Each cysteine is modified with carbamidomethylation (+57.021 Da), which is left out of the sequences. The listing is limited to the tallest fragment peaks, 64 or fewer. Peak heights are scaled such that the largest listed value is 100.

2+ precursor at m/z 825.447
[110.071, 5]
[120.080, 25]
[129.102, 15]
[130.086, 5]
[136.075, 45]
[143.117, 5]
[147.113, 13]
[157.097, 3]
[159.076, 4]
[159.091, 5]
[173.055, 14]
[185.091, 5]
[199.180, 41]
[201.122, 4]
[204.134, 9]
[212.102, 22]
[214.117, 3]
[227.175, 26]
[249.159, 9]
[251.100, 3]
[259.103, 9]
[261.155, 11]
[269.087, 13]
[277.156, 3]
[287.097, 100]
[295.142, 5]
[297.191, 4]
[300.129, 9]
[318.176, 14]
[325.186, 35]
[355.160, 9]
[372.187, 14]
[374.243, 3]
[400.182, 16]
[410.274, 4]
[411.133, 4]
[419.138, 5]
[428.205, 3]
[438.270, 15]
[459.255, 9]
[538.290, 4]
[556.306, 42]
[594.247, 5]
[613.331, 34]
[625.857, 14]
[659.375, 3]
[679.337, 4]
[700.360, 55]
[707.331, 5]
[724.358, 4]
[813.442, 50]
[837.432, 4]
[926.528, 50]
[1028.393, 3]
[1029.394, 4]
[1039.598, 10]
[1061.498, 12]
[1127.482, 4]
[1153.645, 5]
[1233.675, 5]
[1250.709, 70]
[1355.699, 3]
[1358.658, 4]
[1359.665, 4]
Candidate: DGNLPNIIISGPPGTGK, 99%
Modifications: none; Matched intensity: 75%; Bond coverage: 12 of 16; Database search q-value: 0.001; Protein match: Probable replication factor C subunit 2 (rfc2, Q54E21); Organism: Dictyostelium discoideum; Precursor neutral mass: 1648.879 Da; Order not fixed by the main ion series: D1-G2, N6-I7, P13-T15
Fragment annotation:
[110.071, 5] ?
[120.080, 25] ?
[129.102, 15] y1-18
[130.086, 5] y1-17
[136.075, 45] ?
[143.117, 5] ?
[147.113, 13] y1
[157.097, 3] ?
[159.076, 4] internal GT
[159.091, 5] ?
[173.055, 14] b2
[185.091, 5] ?
[199.180, 41] internal II-28
[201.122, 4] internal IS
[204.134, 9] y2
[212.102, 22] internal PN
[214.117, 3] ?
[227.175, 26] internal II
[249.159, 9] ?
[251.100, 3] ?
[259.103, 9] a3
[261.155, 11] ?
[269.087, 13] b3-18
[277.156, 3] ?
[287.097, 100] b3
[295.142, 5] ?
[297.191, 4] ?
[300.129, 9] ?
[318.176, 14] ?
[325.186, 35] internal NLP
[355.160, 9] ?
[372.187, 14] a4
[374.243, 3] ?
[400.182, 16] b4
[410.274, 4] ?
[411.133, 4] ?
[419.138, 5] ?
[428.205, 3] ?
[438.270, 15] internal LPNI
[459.255, 9] y5
[538.290, 4] y6-18
[556.306, 42] y6
[594.247, 5] b6-17
[613.331, 34] y7
[625.857, 14] y13(2+)
[659.375, 3] ?
[679.337, 4] ?
[700.360, 55] y8
[707.331, 5] b7-17
[724.358, 4] b7
[813.442, 50] y9
[837.432, 4] ?
[926.528, 50] y10
[1028.393, 3] ?
[1029.394, 4] ?
[1039.598, 10] ?
[1061.498, 12] ?
[1127.482, 4] ?
[1153.645, 5] y12
[1233.675, 5] y13-17
[1250.709, 70] y13
[1355.699, 3] ?
[1358.658, 4] ?
[1359.665, 4] ?

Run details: Species listed for the study: Dictyostelium discoideum and Salmonella enterica subsp. enterica serovar Typhimurium str. 14028S. Conditions of this sample: fraction: gel slice 7. Digestion enzyme: trypsin. For these measurements the instrument was Q Exactive and fragmentation was done by HCD.